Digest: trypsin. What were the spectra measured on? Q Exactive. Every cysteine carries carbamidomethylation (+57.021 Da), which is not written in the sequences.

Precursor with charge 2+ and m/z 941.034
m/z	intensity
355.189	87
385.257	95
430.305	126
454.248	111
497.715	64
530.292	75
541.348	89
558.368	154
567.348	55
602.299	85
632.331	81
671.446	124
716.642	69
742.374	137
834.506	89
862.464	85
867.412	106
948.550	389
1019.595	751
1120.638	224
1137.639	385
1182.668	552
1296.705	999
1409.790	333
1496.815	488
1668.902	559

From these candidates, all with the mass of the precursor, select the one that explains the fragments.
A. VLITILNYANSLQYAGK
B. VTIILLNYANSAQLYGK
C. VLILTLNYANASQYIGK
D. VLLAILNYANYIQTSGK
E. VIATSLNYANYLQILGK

(E)
Ion types: b and y; matched: 1 for A, 0 for B, 1 for C, 1 for D and 12 for E.

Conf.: confident
Assignments: 430.305 (y4); 558.368 (y5); 567.348 (b6-H2O); 671.446 (y6); 834.506 (y7); 862.464 (b8); 948.550 (y8); 1019.595 (y9); 1182.668 (y10); 1296.705 (y11); 1409.790 (y12); 1496.815 (y13); 1668.902 (y15)